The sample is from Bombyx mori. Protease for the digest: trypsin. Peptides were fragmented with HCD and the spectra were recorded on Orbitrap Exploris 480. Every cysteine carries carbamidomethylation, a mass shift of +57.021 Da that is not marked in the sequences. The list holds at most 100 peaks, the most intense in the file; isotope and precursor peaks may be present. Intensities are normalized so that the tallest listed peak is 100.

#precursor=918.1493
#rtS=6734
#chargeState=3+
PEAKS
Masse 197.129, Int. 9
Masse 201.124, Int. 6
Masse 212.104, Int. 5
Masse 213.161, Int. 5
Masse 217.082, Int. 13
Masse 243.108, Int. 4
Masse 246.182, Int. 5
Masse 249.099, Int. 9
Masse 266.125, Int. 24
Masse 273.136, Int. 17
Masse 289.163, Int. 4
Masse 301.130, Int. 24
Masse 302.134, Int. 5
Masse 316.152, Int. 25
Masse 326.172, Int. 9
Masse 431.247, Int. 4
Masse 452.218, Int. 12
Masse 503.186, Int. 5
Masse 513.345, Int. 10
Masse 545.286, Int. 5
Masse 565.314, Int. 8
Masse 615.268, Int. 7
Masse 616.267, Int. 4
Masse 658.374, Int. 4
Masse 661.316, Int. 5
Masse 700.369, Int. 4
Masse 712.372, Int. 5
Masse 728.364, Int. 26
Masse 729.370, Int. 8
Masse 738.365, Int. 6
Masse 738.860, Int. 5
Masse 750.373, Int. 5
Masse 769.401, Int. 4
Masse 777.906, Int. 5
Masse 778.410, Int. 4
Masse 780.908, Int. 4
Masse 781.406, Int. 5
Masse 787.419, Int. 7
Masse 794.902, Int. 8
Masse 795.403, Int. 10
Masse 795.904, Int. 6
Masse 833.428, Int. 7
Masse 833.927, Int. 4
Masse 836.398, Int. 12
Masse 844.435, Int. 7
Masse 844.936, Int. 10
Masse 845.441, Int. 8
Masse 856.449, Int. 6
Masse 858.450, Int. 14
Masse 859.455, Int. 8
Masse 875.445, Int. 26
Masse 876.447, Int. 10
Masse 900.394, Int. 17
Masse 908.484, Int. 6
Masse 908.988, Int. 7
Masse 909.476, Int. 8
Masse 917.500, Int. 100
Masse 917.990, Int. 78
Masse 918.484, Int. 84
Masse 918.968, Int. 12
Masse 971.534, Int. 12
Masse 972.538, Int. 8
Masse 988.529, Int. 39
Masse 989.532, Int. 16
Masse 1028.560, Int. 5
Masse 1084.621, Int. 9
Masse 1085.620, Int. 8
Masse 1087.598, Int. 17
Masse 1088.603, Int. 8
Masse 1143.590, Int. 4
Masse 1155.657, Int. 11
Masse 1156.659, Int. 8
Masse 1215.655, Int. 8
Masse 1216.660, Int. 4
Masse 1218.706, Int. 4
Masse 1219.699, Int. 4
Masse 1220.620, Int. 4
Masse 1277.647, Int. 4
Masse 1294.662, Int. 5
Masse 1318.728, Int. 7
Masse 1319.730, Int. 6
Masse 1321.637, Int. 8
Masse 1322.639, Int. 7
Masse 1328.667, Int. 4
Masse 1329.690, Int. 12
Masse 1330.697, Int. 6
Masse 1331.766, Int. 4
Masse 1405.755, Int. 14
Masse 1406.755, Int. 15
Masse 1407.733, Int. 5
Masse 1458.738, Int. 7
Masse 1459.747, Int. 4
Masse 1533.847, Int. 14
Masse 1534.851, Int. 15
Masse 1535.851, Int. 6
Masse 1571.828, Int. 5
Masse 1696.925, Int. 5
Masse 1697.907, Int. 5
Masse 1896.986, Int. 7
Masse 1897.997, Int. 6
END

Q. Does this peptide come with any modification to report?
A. No, nothing to report.

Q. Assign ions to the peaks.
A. 289.163: y2 +NR, 452.218: y3 +Y, 565.314: y4 +I, 875.445: y6 +FY, 988.529: y7 +L, 1087.598: y8 +V, 1215.655: y9 +Q, 1329.690: y10 +N, 1458.738: y11 +E, 1571.828: y12 +L, 1896.986: y15 +PVE, 266.125: b2 +HQ, 615.268: b4 +WY, 728.364: b5 +L, 856.449: b6 +K, 712.372: b11²⁺, 769.401: b12²⁺ +N, 833.428: b13²⁺ +Q, 777.906: y12-NH3²⁺, 249.099: b2-NH3, 1405.755: b11-H2O, 326.172: internal PVE, 616.267: b4 isotope, 729.370: b5 isotope, 778.410: y12-NH3²⁺ isotope, 833.927: b13²⁺ isotope, 876.447: y6 isotope, 989.532: y7 isotope, 1088.603: y8 isotope, 1216.660: y9 isotope, 1330.697: y10 isotope, 1406.755: b11-H2O isotope, 1459.747: y11 isotope, 1897.997: y15 isotope

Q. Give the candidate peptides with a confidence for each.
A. HQWYLKPVELENQVLFYIYNR, 0.99

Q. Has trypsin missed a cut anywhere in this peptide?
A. Zero missed sites.

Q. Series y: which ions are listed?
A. y2, y3, y4, y6, y7, y8, y9, y10, y11, y12 and y15.

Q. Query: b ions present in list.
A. b2, b4, b5, b6, b11, b12 and b13.

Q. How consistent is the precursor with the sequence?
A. Taking 918.1464 as the calculated m/z, the error equals +3.2 ppm.